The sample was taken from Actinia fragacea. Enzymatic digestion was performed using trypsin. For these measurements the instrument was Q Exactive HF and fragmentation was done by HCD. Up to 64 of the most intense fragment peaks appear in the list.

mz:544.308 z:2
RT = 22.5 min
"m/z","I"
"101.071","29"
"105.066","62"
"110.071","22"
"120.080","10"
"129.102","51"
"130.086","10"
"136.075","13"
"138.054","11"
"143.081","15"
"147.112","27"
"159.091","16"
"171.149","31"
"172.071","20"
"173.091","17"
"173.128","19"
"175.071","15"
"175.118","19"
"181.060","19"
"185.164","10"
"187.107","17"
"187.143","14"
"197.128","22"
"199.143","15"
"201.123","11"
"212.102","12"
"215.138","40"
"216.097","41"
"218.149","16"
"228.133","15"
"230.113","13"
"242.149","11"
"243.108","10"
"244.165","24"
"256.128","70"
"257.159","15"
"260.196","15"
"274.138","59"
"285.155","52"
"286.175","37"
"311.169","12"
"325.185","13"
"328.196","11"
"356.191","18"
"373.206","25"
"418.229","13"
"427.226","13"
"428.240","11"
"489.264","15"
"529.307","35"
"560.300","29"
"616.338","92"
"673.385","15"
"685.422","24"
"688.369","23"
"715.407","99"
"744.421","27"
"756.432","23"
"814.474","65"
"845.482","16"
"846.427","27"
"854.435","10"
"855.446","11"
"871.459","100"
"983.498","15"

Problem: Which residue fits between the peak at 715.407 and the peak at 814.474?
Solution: A residue mass of 99.068, that of valine (V), matches the observed gap of 99.067.

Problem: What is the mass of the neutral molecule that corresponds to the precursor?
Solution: Evaluating 2 × (m/z − 1.00728) gives 1086.601 Da.

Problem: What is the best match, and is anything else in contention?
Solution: SSVVVSGTPVR
Confidence in the match: 0.99
Other candidates: none in contention

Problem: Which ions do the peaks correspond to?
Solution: 175.071 b2; 175.118 y1; 256.128 b3-H2O; 257.159 y2-NH3; 274.138 b3; 286.175 internal-SVV; 373.206 b4; 529.307 y5; 715.407 y7; 814.474 y8

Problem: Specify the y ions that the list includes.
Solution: y1, y5, y7 and y8.

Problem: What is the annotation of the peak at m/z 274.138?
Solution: For m/z 274.138, the assignment is b3: the first 3 residues (SSV), charge 1+.

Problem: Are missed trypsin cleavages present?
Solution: No, none.